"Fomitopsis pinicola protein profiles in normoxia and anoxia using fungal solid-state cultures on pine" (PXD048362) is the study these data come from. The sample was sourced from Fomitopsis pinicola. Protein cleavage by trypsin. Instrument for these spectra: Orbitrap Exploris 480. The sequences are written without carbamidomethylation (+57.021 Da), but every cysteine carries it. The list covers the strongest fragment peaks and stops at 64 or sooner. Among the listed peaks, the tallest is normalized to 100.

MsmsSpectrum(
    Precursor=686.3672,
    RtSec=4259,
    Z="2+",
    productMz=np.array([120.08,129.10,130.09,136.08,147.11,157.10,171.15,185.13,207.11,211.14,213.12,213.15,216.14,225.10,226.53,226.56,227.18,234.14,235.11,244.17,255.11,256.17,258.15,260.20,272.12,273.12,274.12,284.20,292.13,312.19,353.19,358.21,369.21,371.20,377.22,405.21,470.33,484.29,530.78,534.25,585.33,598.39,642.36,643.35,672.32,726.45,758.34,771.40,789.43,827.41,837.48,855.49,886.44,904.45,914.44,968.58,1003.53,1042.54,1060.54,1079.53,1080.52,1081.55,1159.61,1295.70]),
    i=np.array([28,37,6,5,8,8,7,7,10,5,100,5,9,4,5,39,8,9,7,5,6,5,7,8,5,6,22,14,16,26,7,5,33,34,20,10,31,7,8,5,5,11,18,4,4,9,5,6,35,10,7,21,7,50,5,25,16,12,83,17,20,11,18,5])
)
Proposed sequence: (ac)-AVVGVDFGTLHSK (very high)
Modified residues: acetylation on the N-terminus | Chemical formula: C62H98N16O19 | Theoretical neutral mass: 1370.7194 Da | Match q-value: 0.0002
Peak identities:
120.08 → imm(F)
129.10 → y1-H2O
130.09 → y1-NH3
147.11 → y1
157.10 → int. VG
185.13 → a2
213.12 → b2
216.14 → y2-H2O
225.10 → int. HS
234.14 → y2
256.17 → int. VVG
272.12 → int. GVD
284.20 → a3
312.19 → b3
353.19 → y3-H2O
369.21 → b4
371.20 → y3
484.29 → y4
530.78 → y10(2+)
585.33 → y5
642.36 → y6
771.40 → y7-H2O
789.43 → y7
886.44 → y8-H2O
904.45 → y8
1003.53 → y9
1042.54 → y10-H2O
1060.54 → y10
1159.61 → y11
Probable co-eluting peptide: FSGLIEQGAPLLK, 2+, precursor 686.89. Ions: b2 235.11, y2 260.20, b3 292.13, b4 405.21, y4 470.33, y6 598.39, y7 726.45, y8 855.49, y9 968.58